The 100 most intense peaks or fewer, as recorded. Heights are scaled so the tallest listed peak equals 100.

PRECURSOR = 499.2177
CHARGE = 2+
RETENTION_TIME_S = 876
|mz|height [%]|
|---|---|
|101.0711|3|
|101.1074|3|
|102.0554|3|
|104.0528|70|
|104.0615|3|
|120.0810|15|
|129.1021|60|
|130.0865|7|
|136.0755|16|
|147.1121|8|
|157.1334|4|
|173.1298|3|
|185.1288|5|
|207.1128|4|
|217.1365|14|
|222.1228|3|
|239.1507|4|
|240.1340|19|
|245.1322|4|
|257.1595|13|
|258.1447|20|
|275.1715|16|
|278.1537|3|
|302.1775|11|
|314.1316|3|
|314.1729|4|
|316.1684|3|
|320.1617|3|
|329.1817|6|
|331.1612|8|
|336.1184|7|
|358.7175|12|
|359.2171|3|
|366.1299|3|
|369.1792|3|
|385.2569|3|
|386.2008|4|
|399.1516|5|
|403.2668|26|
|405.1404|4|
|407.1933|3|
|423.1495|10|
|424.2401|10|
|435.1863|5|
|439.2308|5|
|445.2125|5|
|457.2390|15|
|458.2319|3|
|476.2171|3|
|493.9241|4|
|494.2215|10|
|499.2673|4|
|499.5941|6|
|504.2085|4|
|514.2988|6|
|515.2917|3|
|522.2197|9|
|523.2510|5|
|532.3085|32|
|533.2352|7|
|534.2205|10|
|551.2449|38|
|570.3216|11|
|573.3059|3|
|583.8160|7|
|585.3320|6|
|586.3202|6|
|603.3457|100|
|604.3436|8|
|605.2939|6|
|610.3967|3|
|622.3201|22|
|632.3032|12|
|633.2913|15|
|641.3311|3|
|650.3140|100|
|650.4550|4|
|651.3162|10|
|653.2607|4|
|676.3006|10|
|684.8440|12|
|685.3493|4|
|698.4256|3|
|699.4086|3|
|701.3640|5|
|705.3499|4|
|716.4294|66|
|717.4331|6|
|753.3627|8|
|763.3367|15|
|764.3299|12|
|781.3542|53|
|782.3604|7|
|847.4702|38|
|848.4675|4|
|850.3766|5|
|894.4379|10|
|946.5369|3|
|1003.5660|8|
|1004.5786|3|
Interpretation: FSSPDADMK [0.90]
Error: -1.4 ppm
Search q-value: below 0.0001
Protein match: Ribonuclease R (rnr, B2UQL2)
Residues: 143-151
Precursor neutral mass: 996.421 Da
Residues whose order the peaks leave open: P4-D5, A6-D7
Ions assigned:
101.1074 imm(K)
104.0528 imm(M)
120.0810 imm(F)
129.1021 y1-H2O
130.0865 y1-NH3
147.1121 y1
207.1128 a2
278.1537 y2
534.2205 b5
676.3006 y6
763.3367 y7
850.3766 y8
Likely co-fragmented peptide: KSDYGVMLAEKQK, 3+, precursor 499.60. Ions: y2 275.1715, b3 331.1612, y3 403.2668, y4 532.3085, b5 551.2449, y5 603.3457, b6 650.3140, y6 716.4294, b7 781.3542, y7 847.4702, b8 894.4379, y9 1003.5660

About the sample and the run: Sample source (organism): Akkermansia muciniphila ATCC BAA-835. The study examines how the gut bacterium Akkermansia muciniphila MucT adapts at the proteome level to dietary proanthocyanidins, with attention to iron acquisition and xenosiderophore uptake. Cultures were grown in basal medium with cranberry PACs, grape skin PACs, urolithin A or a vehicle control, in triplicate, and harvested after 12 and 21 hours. Conditions of this sample: strain: MucT (ATCC BAA-835); material: cells; medium: basal medium; treatment: vehicle control; time: 12 h. Cleaved with trypsin. The spectra come from Orbitrap Exploris 480, and fragmentation was by HCD.